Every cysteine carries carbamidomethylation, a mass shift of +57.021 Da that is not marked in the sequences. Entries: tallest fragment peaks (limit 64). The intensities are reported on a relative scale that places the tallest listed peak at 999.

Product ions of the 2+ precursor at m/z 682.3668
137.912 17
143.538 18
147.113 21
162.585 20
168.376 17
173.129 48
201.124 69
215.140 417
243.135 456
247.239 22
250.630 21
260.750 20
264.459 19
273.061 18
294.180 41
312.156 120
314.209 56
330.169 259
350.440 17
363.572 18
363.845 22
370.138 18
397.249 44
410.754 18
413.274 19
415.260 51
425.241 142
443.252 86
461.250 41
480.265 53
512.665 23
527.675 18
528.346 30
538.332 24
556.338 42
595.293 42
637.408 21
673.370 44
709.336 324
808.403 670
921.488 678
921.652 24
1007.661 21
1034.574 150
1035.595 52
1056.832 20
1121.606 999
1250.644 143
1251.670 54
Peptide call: LESLLVNDWFK
Posterior probability: 0.99
Lower-ranked matches: none in contention
PTMs: none | Elemental formula: C65H98N14O18 | Calculated monoisotopic mass: 1362.7184 Da | Precursor mass error: +0.5 ppm | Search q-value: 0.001 | Order not fixed by the main ion series: none
Peak identities: y(1) = 147.113; y(2) = 294.180; y(3) = 480.265; y(4) = 595.293; y(5) = 709.336; y(6) = 808.403; y(7) = 921.488; y(7)^2 = 461.250; y(8) = 1034.574; y(9) = 1121.606; y(10) = 1250.644; b(2) = 243.135; b(3) = 330.169; b(4) = 443.252; b(5) = 556.338; b(3)-H2O = 312.156; b(4)-H2O = 425.241; b(5)-H2O = 538.332; a(2) = 215.140; a(4) = 415.260; a(5) = 528.346; prec-H2O^2 = 673.370; internal SL-CO = 173.129; internal SL = 201.124; internal SLL = 314.209

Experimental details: Species: Diplonema papillatum. Nitrogen cavitation lysis, sucrose gradient separation of cytosol and mitochondria; urea lysis, reduction, alkylation, trypsin digestion, C18 microtip cleanup; nanoLC C18 2 h gradient, Orbitrap Elite DDA Top15 HCD, label-free. Enzyme: trypsin. MS used: LTQ Orbitrap Elite. Multiply charged fragments may be listed at their singly charged m/z, since the data were charge-deconvoluted.